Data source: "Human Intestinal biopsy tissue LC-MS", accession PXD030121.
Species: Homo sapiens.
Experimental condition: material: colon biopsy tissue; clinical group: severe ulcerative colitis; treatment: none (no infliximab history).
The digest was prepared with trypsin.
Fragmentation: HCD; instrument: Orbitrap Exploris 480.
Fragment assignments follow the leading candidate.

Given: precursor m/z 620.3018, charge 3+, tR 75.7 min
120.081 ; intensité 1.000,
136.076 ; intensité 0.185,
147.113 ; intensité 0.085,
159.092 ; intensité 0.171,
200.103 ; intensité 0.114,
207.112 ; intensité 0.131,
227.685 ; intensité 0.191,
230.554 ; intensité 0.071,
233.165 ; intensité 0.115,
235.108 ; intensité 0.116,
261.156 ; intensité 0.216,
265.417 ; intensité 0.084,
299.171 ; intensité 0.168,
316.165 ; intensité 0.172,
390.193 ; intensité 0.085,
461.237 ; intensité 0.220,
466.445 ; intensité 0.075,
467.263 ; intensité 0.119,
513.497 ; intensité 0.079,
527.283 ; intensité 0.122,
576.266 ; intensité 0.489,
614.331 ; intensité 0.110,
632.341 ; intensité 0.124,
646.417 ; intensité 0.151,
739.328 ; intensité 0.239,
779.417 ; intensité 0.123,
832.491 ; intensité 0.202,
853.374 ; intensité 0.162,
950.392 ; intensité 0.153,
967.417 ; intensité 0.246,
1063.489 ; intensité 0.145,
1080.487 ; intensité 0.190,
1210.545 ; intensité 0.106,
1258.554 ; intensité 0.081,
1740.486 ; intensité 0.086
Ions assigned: 147.113 = y1 +K | 261.156 = y2 +N | 390.193 = y3 +E | 461.237 = y4 +A | 576.266 = y5 +D | 739.328 = y6 +Y | 853.374 = y7 +N | 967.417 = y8 +N | 1080.487 = y9 +L | 235.108 = b2 +FS | 632.341 = b6 | 779.417 = b7 +F | 950.392 = y8-NH3 | 1063.489 = y9-NH3 | 1210.545 = y10-NH3 | 316.165 = b3-H2O | 614.331 = b6-H2O | 207.112 = a2 | 200.103 = internal AQ | 299.171 = internal VAQ | 120.081 = immonium F | 136.076 = immonium Y
Peptide matches:
1. FSVAQVFLNNYDAENK | near certain
Modifications: none
Calculated mass: 1857.8897 Da
Precursor error: -3.3 ppm
Explained intensity: 75%
From protein: Myeloblastin (PRTN3, P24158)
Organism: Homo sapiens
Precursor neutral mass: 1857.884 Da
Termini: one end was not made by the enzyme